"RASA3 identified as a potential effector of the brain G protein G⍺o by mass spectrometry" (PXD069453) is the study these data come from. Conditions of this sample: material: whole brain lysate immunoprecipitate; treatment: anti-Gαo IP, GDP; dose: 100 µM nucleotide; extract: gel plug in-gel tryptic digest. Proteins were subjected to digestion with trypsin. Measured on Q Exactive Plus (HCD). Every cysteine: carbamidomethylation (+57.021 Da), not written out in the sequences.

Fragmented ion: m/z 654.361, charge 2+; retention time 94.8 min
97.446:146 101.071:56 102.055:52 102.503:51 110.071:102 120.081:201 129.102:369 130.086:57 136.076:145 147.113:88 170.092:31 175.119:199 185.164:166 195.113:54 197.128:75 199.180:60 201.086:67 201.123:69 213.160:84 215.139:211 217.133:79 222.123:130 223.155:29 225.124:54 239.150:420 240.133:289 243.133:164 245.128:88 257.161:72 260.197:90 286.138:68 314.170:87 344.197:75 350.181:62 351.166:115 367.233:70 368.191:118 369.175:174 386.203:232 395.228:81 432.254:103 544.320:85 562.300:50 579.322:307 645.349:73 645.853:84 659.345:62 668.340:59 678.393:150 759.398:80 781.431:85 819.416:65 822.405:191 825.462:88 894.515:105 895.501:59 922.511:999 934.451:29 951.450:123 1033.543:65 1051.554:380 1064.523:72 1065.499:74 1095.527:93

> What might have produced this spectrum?
QKEPFVFASVR
Estimated probability: 0.99

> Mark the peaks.
101.071 = a1 | 102.055 = E immonium | 120.081 = F immonium | 175.119 = y1 | 217.133 = int(PF-CO) | 239.150 = b2-H2O | 240.133 = b2-NH3 | 245.128 = int(PF) | 257.161 = b2 | 344.197 = y3-NH3 | 368.191 = b3-H2O | 369.175 = b3-NH3 | 386.203 = b3 | 432.254 = y4 | 562.300 = y5-NH3 | 579.322 = y5 | 645.349 = p-H2O^2 | 645.853 = p-H2O^2+i | 678.393 = y6 | 825.462 = y7 | 922.511 = y8 | 1033.543 = y9-H2O | 1051.554 = y9

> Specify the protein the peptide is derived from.
Neurochondrin (Ncdn, Q9Z0E0), residues 387 to 397.

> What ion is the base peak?
Identity of m/z 922.511: y8 - the last 8 residues (PFVFASVR), charge 1+.